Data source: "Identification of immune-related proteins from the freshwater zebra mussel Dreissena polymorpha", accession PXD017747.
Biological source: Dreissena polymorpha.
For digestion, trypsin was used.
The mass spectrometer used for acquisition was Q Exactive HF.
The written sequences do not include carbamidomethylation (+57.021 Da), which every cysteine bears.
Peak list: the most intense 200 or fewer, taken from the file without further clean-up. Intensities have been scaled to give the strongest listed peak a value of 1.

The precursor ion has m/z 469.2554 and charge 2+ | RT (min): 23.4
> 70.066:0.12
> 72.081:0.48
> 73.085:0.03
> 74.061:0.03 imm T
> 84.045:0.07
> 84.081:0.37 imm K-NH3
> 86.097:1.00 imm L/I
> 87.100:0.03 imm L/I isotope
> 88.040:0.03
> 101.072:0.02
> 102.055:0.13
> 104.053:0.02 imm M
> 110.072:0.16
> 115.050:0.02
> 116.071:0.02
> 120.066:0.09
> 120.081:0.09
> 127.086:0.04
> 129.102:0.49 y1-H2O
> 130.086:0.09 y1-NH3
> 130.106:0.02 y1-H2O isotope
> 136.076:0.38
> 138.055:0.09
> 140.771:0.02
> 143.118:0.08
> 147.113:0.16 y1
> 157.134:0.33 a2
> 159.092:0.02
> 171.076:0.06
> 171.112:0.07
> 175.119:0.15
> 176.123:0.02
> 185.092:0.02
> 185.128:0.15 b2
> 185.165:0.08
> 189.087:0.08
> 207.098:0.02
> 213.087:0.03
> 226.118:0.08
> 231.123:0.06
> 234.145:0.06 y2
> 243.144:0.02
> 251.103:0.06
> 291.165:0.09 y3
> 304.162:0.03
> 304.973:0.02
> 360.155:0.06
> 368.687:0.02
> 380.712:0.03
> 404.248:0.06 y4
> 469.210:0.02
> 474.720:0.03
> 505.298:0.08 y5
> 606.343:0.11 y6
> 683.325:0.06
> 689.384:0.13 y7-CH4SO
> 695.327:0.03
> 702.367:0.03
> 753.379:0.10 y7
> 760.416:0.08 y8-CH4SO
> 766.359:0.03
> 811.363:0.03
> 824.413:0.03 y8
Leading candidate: LAM(+15.99)TTLGSK 99%
Theoretical neutral mass: 936.4950 Da; Mass error: +1.3 ppm; Bonds covered: 8 of 8; Protein: T-complex protein 1 subunit epsilon (DPMN_078867, A0A9D3YRZ6); Organism: Dreissena polymorpha; Observed mass: 936.496 Da; Order taken from the database: none